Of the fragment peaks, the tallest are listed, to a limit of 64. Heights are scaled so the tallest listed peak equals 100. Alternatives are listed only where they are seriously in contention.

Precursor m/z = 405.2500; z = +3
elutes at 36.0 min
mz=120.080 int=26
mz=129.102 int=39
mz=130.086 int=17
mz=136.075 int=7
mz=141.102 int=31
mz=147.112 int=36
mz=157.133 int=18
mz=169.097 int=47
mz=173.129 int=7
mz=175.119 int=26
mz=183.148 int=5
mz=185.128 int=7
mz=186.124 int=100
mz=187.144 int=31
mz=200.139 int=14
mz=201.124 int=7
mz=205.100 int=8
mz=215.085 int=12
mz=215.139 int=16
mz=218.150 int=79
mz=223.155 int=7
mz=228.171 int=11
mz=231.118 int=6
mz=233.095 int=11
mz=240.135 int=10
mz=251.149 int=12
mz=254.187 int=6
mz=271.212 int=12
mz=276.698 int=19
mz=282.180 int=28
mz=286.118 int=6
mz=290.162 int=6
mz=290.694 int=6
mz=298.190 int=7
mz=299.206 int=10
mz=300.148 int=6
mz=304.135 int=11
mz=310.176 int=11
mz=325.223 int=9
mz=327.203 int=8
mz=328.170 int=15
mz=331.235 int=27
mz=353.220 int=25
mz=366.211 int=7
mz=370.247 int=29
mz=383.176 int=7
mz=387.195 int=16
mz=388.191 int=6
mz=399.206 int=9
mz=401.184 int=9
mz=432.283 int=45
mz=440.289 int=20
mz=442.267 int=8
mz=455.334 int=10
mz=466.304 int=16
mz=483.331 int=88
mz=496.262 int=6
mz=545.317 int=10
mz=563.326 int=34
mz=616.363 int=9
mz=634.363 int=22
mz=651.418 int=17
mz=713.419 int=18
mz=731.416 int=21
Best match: ALK(cam)IPAMTIAK
Estimated confidence: 0.75
Competing matches: (cam)-ALKIPAMTIAK 0.10
Explained peaks (first sequence): y1 = 147.11; y2 = 218.15; y3 = 331.24; y4 = 432.28; y5 = 563.33; y6 = 634.36; y7 = 731.42; y7^2+ = 366.21; b2 = 185.13; b3 = 370.25; b4 = 483.33; b5^2+ = 290.69; b6 = 651.42; y1-H2O = 129.10; y1-NH3 = 130.09; y2-H2O = 200.14; y2-NH3 = 201.12; y5-H2O = 545.32; b3-NH3 = 353.22; b4-NH3 = 466.30; b5-NH3^2+ = 282.18; a2 = 157.13; a4 = 455.33; internal-PA-CO = 141.10; internal-PA = 169.10; internal-TI-CO = 187.14; internal-MT-CO = 205.10; internal-MT-H2O = 215.09; internal-TI = 215.14; internal-MT = 233.10; internal-AMT = 304.14; internal-PAMT = 401.18

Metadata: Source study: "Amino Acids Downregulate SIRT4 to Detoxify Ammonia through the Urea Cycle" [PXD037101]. The biological source of the sample is Mus musculus. Sample conditions: material: liver; extract: carbamyl-lysine peptide immunoenrichment. Proteins were digested with trypsin. MS2 spectra: HCD, acquired on Orbitrap Fusion Lumos.